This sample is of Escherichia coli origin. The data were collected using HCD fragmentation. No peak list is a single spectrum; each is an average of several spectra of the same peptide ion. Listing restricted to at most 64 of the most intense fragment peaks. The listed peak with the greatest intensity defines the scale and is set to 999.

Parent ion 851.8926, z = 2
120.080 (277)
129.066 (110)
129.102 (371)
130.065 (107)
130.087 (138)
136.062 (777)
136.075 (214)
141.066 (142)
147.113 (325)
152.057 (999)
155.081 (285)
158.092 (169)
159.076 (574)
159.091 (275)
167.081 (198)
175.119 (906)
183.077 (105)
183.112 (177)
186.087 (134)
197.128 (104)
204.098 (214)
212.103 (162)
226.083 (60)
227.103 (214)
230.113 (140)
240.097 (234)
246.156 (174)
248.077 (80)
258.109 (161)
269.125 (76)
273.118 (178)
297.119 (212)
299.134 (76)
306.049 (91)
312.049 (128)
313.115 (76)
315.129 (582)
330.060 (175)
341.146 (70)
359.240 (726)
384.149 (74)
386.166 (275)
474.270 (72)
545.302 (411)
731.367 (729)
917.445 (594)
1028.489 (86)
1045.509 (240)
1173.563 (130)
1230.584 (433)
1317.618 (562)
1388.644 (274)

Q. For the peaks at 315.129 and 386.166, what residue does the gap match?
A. It works out to 71.037, which fits alanine (A) (residue mass 71.037).

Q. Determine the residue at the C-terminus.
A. Arginine, written R.

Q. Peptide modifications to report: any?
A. No.

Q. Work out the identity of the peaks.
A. 158.092 -> y1-NH3 | 159.076 -> a2 | 159.091 -> immonium W | 175.119 -> y1 | 186.087 -> internal-GQ | 240.097 -> internal-GEA-H2O | 246.156 -> y2 | 258.109 -> internal-GEA | 273.118 -> internal-SGQ | 297.119 -> b3-H2O | 315.129 -> b3 | 359.240 -> y3 | 386.166 -> b4 | 474.270 -> y4 | 545.302 -> y5 | 731.367 -> y7 | 917.445 -> y8 | 1045.509 -> y9 | 1173.563 -> y10 | 1230.584 -> y11 | 1317.618 -> y12 | 1388.644 -> y13

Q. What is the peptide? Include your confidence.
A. DAQASGQQWGEADLAR
Est. probability: 99%
Close rivals: none in contention

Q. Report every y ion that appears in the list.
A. y1, y2, y3, y4, y5, y7, y8, y9, y10, y11, y12 and y13.

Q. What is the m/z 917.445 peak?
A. That's y8 at m/z 917.445, in other words the last 8 residues (WGEADLAR), charge 1+.

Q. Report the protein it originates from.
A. 3-keto-L-gulonate-6-phosphate decarboxylase SgbH (sgbH, P37678), residues 140 to 155.